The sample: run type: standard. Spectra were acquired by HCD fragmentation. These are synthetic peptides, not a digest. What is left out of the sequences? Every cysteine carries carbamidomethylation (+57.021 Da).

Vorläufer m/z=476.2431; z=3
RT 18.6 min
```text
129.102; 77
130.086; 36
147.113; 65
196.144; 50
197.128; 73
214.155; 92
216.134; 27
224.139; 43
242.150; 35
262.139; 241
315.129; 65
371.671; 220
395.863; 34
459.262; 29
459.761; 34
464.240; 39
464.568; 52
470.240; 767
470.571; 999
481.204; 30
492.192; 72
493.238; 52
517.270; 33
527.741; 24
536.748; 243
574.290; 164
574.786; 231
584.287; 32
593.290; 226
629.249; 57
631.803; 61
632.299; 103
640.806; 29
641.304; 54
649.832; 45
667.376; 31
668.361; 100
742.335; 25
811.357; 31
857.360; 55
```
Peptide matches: {"QLISKDLHDDDK": "confident, 99%"}
Elemental formula: C60H99N17O23; Intensity explained: 92%; Measured neutral mass: 1425.707 Da
Peak assignments: y1 (147.11), y2 (262.14), y4 (492.19), y5 (629.25), y5 2+ (315.13), y6 (742.34), y6 2+ (371.67), y7 (857.36), y9 2+ (536.75), y10 2+ (593.29), y10 3+ (395.86), y11 2+ (649.83), b2 (242.15), b11 2+ (640.81), y1-H2O (129.10), y1-NH3 (130.09), y9-H2O 2+ (527.74), y10-H2O 2+ (584.29), b2-H2O (224.14), b6-H2O (667.38), b6-NH3 (668.36), b8-H2O 2+ (459.26), b9-NH3 2+ (517.27), b10-H2O 2+ (574.29), b10-NH3 2+ (574.79), b11-H2O 2+ (631.80), b11-NH3 2+ (632.30), a2 (214.16), precursor-H2O 3+ (470.24), precursor-NH3 3+ (470.57), int SK (216.13), int DLHD (481.20)